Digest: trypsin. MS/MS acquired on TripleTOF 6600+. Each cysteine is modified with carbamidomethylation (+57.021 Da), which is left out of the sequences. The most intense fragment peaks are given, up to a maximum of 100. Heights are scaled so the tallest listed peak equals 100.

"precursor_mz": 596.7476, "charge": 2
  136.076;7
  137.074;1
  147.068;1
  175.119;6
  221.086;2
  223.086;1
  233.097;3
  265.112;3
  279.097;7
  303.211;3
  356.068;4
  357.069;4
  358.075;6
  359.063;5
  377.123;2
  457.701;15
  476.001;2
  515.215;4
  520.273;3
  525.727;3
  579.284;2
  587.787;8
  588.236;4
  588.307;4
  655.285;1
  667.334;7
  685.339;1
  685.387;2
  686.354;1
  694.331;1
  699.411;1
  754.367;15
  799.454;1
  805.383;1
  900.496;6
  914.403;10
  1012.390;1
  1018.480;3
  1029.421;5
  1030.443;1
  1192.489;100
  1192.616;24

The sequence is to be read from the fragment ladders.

For precursor m/z 596.7476 and charge 2+: neutral mass 1191.481 Da.

y ions: C-terminus first, starting mass water plus a proton (19.018):
y1 175.119: +156.101 = R
y2 303.211: +128.092 = K
y(n) 667.334: +364.123 = a gap that this step does not resolve
y(n) 754.367: +87.033 = S
y(n) 914.403: +160.036 = C(+57.02)
y(n) 1029.421: +115.018 = D
Taking the last y ion from MH+ leaves 163.07 = Y

Together the steps give YDCS[gap 364.123]KR, with each open stretch written as its mass.

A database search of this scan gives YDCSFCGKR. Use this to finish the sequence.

- FC(cam)G: calculated 364.121, observed 364.123
Calculated mass 1191.480 Da; observed 1191.481 Da.

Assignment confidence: firm, 99%
Assignments: 136.076: immonium Y, 175.119: y1, 279.097: b2, 303.211: y2, 457.701: y7^2, 515.215: y8^2, 588.236: precursor-NH3^2, 667.334: y5, 754.367: y6, 914.403: y7, 1012.390: y8-NH3, 1029.421: y8, 1192.489: precursor